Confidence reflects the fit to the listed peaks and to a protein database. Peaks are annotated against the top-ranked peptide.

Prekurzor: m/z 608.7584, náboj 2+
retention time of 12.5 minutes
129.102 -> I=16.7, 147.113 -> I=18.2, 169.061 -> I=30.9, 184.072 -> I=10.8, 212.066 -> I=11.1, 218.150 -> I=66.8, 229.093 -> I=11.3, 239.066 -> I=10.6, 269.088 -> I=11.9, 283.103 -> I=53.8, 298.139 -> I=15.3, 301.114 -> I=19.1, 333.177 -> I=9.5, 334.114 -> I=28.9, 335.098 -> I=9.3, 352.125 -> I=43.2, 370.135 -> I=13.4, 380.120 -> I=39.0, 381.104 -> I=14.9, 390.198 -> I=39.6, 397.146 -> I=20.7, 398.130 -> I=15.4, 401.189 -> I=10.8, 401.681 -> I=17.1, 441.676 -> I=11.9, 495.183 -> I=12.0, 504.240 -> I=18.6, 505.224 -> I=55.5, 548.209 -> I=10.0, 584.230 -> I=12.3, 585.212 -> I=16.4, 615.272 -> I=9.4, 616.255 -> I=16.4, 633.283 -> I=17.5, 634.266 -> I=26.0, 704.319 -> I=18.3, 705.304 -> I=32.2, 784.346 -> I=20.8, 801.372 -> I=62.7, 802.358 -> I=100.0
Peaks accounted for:
y1 +K 147.113
y2 +A 218.150
y3 +D 333.177
y4 +G 390.198
y5 +N[+0.9840] 505.224
y6 +E 634.266
y7 +A 705.304
y8 +P 802.358
y8(2+) 401.681
b3 +EGN 301.114
y1-H2O 129.102
y6-H2O 616.255
y8-H2O 784.346
b2-H2O 169.061
b3-H2O 283.103
b4-H2O 397.146
b4-NH3 398.130
b5-NH3 495.183
int(NN) 229.093
int(PAE) 298.139
int(PAEN[+0.9840]GD) 585.212
Matches:
  EGNNPAEN[+0.9840]GDAK | 95%
  EGNN[+0.9840]PAENGDAK | 5%
The doubt is over which residue is modified.
Modifications: deamidation on N8 | Molecular formula: C47H73N15O23 | Theoretical neutral mass: 1215.5004 Da | Explained intensity: 63% | Bond coverage: 9 of 11 | Protein match: Non-histone chromosomal protein HMG-17 (HMGN2, P05204) | Position in protein: 65-76 | Precursor neutral mass: 1215.502 Da

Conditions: The sample is from Homo sapiens. The sample: clinical group: histologically normal; time: adult; material: testis; extract: basic reversed-phase peptide fractionation; method: basic reversed-phase fractionation, LTQ Orbitrap Elite; fraction: 07. The proteins were cleaved with trypsin. Fragmentation | HCD.